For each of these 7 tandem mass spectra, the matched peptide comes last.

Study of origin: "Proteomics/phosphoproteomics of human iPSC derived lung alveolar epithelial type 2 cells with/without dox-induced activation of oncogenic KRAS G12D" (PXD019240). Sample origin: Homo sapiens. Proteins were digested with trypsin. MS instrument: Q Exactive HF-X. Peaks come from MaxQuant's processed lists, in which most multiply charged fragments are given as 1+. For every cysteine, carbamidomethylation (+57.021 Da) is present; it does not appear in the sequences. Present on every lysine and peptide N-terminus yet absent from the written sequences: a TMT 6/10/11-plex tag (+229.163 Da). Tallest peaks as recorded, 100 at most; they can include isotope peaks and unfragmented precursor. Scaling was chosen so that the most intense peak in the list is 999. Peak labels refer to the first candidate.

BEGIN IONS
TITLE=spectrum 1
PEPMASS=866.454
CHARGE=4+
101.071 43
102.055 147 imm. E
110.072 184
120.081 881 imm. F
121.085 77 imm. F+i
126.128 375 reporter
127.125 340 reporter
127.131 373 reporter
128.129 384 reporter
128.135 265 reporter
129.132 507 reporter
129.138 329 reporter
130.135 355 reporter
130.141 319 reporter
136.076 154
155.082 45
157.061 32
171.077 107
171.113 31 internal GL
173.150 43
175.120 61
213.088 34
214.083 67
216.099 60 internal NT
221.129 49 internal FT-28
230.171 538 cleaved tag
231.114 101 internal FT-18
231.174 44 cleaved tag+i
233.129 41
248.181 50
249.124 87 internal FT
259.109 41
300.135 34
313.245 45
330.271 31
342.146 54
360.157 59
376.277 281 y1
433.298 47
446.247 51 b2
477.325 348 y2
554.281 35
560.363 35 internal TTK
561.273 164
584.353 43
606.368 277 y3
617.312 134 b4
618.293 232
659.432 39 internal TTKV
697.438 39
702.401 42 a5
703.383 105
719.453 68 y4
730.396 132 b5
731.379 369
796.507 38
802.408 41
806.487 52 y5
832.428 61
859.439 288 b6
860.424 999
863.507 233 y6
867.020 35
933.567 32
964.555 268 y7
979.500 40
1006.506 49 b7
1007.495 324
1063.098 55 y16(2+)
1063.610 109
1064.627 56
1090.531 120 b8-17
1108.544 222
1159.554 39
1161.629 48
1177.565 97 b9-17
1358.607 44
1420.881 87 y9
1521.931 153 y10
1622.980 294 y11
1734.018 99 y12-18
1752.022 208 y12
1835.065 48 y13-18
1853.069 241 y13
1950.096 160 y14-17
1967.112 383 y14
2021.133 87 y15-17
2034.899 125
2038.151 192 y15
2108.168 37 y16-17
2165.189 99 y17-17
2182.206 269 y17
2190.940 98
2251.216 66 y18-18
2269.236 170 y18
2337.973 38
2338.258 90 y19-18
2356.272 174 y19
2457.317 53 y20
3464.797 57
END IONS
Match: SENGLEFTSSGSANTETTKVTGSLETK (confidence 99%)
Intensity explained: 70%

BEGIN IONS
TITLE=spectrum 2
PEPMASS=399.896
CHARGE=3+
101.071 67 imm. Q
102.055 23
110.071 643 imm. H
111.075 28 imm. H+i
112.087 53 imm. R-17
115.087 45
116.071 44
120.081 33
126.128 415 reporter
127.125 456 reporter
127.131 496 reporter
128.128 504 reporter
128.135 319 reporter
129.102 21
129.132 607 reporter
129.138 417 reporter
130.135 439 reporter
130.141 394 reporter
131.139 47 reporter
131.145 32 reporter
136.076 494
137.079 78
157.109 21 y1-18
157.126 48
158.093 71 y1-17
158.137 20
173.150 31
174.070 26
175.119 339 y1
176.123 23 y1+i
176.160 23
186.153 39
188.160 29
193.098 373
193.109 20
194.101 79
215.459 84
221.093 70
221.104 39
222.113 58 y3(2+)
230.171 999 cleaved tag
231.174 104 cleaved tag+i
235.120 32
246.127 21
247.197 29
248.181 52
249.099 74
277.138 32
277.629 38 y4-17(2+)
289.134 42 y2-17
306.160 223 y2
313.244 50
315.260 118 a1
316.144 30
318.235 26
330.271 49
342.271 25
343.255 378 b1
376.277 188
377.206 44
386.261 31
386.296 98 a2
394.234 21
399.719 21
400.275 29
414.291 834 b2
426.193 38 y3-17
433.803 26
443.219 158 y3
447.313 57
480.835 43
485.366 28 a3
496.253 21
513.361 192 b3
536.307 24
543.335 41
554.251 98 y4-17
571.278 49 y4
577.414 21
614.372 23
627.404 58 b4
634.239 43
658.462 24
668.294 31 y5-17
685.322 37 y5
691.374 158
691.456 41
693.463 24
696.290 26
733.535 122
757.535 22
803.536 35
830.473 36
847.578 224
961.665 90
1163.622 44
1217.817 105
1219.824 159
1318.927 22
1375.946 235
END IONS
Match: IAVNQHMR (confidence 99%)
Intensity explained: 69%

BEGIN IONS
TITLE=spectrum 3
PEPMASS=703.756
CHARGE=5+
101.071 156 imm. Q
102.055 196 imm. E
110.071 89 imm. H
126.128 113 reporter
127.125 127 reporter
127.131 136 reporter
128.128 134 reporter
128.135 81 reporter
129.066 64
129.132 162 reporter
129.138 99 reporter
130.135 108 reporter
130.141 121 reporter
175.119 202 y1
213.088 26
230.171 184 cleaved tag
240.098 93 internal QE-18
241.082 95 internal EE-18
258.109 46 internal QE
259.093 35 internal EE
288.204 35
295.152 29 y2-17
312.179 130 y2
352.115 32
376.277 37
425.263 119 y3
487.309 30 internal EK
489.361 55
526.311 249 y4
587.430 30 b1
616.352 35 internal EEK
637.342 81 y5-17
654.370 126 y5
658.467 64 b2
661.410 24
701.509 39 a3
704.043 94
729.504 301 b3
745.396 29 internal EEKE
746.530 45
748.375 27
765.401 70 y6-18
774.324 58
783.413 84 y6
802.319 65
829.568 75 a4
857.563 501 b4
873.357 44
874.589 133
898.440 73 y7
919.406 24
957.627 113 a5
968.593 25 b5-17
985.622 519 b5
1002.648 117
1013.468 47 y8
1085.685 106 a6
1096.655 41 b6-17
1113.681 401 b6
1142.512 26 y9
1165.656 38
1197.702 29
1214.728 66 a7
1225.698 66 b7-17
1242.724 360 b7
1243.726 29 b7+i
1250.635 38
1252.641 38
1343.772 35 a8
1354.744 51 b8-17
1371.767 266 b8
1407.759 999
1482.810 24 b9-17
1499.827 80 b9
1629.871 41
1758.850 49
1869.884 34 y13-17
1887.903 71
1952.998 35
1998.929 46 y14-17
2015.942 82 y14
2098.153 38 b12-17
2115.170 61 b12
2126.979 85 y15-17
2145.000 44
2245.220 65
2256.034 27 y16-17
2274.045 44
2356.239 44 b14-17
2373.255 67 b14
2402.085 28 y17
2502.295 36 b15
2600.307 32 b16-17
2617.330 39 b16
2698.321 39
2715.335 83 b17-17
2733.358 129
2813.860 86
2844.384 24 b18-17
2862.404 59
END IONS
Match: KAAQQQEEQEEKEEEDDEQTLHR (confidence 99%)
Intensity explained: 73%

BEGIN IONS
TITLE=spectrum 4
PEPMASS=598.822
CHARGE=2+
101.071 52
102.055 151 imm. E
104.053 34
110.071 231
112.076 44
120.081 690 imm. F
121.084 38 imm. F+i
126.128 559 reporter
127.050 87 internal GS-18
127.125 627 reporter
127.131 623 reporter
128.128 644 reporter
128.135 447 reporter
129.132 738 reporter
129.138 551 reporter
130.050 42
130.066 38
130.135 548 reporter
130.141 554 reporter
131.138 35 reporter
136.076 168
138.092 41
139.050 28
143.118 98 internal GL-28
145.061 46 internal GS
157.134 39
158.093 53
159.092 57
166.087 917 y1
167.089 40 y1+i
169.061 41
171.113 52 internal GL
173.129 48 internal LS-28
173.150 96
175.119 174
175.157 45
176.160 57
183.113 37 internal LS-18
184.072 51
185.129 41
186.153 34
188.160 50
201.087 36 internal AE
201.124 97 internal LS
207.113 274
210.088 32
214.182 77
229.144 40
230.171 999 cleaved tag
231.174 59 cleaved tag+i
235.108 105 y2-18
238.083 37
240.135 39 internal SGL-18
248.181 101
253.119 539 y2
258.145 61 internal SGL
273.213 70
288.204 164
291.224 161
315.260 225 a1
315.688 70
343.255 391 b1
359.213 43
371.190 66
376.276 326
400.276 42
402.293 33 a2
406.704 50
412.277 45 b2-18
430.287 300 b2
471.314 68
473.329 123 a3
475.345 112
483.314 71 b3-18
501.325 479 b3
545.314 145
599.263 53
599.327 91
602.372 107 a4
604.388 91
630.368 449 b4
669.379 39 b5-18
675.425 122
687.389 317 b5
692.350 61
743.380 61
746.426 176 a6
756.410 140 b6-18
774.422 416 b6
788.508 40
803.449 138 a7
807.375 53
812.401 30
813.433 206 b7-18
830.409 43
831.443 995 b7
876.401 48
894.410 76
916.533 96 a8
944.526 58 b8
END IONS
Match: ISAEGSGLSF (confidence 99%)
Intensity explained: 78%

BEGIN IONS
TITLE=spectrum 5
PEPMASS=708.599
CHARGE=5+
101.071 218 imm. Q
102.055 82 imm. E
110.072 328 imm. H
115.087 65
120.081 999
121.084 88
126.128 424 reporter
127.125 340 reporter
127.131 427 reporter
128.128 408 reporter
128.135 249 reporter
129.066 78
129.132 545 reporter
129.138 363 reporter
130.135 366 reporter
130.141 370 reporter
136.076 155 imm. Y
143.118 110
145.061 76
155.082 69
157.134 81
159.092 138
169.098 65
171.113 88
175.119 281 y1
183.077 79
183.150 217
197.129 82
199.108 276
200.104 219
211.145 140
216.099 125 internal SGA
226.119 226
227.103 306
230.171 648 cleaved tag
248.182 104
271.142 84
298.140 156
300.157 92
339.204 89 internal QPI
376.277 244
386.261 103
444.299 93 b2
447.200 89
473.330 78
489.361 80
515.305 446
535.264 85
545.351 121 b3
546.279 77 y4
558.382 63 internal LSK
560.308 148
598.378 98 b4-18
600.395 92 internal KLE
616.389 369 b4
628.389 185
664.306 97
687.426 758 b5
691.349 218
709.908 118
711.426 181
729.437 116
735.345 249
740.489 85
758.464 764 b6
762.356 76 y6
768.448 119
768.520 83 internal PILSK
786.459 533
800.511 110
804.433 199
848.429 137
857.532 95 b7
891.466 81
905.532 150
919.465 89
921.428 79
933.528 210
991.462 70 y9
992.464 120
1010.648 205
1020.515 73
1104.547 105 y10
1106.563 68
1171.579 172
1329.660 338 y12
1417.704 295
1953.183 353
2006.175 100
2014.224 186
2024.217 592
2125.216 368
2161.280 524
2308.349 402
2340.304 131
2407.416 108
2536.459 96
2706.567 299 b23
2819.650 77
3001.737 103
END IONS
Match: TLTAAAVSGAQPILSKLEPQIASASEYAHR (confidence 90%)
Intensity explained: 43%

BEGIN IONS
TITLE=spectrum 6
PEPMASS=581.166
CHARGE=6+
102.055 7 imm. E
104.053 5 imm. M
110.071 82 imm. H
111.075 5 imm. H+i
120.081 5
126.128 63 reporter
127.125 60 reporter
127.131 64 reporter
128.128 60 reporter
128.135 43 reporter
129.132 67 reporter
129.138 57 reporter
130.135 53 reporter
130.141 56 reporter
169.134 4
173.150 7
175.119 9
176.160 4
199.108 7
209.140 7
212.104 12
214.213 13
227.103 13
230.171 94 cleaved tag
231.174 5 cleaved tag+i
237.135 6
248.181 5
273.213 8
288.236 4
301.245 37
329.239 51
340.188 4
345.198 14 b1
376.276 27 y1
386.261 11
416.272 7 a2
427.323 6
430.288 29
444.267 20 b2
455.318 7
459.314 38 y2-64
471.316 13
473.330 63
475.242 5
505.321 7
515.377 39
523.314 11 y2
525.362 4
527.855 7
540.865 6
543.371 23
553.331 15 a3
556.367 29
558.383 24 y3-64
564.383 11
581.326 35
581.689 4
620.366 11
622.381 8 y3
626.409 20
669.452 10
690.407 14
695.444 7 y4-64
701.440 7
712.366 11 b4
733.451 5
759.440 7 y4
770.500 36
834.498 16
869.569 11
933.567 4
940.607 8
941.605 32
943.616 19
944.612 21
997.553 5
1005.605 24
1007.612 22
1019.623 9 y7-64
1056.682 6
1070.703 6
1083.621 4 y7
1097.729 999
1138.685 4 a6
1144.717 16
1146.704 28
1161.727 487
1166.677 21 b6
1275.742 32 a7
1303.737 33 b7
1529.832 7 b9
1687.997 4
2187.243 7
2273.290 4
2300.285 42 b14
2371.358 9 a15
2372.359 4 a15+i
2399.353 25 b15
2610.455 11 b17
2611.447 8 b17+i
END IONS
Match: DVHMPKHPELADKNVPNLHVM[Oxidation]K (confidence 90%)
Intensity explained: 33%

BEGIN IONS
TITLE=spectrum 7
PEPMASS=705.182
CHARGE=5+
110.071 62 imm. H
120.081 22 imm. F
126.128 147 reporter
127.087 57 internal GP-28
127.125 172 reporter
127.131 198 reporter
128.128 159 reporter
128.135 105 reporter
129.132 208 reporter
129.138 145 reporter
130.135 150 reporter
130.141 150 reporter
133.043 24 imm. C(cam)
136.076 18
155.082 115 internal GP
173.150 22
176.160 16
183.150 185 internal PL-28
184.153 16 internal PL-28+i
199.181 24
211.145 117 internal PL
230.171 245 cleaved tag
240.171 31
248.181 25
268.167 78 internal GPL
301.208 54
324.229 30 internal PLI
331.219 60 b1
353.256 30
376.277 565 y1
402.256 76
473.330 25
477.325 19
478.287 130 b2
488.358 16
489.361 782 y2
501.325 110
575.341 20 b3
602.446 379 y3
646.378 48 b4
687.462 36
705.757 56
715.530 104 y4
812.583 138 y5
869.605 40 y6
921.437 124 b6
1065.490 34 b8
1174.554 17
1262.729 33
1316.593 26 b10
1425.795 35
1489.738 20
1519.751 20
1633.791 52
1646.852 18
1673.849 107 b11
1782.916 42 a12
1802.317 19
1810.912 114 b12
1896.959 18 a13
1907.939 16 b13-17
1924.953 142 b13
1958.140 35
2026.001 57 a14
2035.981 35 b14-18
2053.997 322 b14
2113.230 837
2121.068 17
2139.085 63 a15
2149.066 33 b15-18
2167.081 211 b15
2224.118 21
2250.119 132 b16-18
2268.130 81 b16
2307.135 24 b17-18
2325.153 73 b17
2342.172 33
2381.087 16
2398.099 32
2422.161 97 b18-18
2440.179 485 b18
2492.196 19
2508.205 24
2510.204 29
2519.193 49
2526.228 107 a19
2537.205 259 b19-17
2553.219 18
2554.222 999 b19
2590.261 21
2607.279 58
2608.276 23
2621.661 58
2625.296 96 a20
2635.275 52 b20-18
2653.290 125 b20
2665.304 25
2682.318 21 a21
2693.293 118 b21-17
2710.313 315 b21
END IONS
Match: TFPACDGSHNKHNELTGDNVGPLILK (confidence 99%)
Intensity explained: 81%